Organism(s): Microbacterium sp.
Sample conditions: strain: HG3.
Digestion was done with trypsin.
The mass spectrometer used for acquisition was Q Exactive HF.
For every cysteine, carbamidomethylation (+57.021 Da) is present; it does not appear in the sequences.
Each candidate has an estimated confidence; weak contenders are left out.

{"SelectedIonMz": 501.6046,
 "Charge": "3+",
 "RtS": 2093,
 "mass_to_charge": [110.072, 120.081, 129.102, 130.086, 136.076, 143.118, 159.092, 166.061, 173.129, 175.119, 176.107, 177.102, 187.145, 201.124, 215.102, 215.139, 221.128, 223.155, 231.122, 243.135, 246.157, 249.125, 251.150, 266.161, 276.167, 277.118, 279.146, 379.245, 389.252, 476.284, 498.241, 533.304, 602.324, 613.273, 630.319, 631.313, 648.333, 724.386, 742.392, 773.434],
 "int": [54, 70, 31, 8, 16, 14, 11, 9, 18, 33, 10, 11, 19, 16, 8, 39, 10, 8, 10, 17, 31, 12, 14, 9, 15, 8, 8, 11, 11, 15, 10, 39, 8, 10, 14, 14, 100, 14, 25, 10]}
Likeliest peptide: KHIFESIN[Deamidated]GSLTR
Posterior probability: 99%
Other contenders: none in contention
Modified residues: deamidation on N8; Calculated monoisotopic mass: 1501.7889 Da; Precursor mass error: +2.0 ppm; Share of listed intensity explained: 71%; Neutral mass: 1501.792 Da; Residues whose order the peaks leave open: K1-H2, F4-S6
Fragment ions:
110.072,imm H
120.081,imm F
173.129,internal-SI-28
175.119,y1
187.145,internal-LT-28
201.124,internal-SI
215.139,internal-LT
223.155,internal-HI-28
249.125,internal-FE-28
251.150,internal-HI
266.161,b2
276.167,y2
277.118,internal-FE
379.245,b3
389.252,y3
476.284,y4
533.304,y5
630.319,y6-18
631.313,y6-17
648.333,y6
724.386,b6-18
742.392,b6